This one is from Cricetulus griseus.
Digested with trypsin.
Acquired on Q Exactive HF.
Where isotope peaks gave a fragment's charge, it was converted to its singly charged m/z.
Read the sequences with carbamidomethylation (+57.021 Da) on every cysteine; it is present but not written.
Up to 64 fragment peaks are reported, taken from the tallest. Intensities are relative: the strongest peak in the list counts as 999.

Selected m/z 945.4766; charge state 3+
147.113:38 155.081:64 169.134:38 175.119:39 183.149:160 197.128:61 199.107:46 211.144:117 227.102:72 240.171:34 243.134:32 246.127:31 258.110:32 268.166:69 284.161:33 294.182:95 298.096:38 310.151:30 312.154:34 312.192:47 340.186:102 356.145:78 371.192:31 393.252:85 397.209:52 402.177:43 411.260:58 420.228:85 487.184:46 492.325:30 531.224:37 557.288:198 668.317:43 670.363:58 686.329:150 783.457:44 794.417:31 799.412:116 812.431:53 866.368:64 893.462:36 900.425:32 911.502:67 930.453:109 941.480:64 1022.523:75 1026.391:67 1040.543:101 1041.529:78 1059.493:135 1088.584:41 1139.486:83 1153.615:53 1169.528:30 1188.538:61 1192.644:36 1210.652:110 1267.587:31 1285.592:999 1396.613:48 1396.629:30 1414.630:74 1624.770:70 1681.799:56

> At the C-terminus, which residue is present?
Lysine, symbol K.

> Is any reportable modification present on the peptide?
None to report.

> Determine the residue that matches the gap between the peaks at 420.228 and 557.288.
Between the peaks lies a gap of 137.060, matching histidine (H), for which the residue mass is 137.059.

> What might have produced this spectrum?
VPLTVCLQELGPLEPEEMIEHCLK
Confidence: 99%
Alternative assignments: none

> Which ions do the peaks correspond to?
1285.592 -> y10; 557.288 -> y4; 183.149 -> int. PL-CO; 686.329 -> y5; 1059.493 -> y8; 211.144 -> int. PL; 799.412 -> y6; 1210.652 -> b11; 930.453 -> y7; 340.186 -> int. PLE; 1040.543 -> b9; 294.182 -> int. PLT-H2O; 393.252 -> b4-H2O; 420.228 -> y3; 356.145 -> int. EPE; 1414.630 -> y11; 227.102 -> int. EP; 1624.770 -> y13; 268.166 -> int. LGP; 911.502 -> b8; 155.081 -> int. GP; 197.128 -> b2; 1188.538 -> y9; 670.363 -> b6; 411.260 -> b4; 1681.799 -> y14; 397.209 -> int. ELGP; 312.192 -> int. PLT; 199.107 -> int. EP-CO; 487.184 -> int. PEEM; 402.177 -> int. CLQ; 668.317 -> y5-H2O; 298.096 -> int. HC; 169.134 -> a2; 147.113 -> y1; 531.224 -> int. CLQE; 1192.644 -> b11-H2O; 258.110 -> int. QE; 243.134 -> int. EL; 1267.587 -> y10-H2O; 371.192 -> int. LQE; 1396.629 -> y11-H2O

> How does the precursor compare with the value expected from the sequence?
m/z (calc) = 945.4761; error = +0.6 ppm.

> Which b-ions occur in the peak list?
b2, b4, b6, b8, b9 and b11.

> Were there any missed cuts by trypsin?
No missed cleavages.